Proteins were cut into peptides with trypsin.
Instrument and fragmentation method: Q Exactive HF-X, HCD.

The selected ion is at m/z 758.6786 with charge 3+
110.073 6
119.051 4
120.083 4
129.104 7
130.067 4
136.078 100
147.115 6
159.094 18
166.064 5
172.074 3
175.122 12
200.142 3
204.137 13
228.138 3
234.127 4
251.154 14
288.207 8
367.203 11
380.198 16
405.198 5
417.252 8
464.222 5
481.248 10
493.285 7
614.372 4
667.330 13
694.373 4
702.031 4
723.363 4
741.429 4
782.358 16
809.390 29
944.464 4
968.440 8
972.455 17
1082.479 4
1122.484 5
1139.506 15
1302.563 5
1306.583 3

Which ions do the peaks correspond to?
y1 147.115; y2 204.137; y3 367.203; y4 481.248; y5 667.330; y6 782.358; y7 968.440; y8 1082.479; y9 1139.506; y10 1302.563; b2 251.154; b3 380.198; b4 493.285; b7 809.390; b7++ 405.198; b8 972.455; b11 1306.583; y1-H2O 129.104; y4-NH3 464.222; y9-NH3 1122.484; a8 944.464; internal GN 172.074; Imm-H 110.073; Imm-Y 136.078; Imm-W 159.094

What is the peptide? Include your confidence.
IHEISNDYYGNWDWNYGK
ID confidence: 0.99

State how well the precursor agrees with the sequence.
m/z calculated: 758.6677. Resulting error: +14.3 ppm.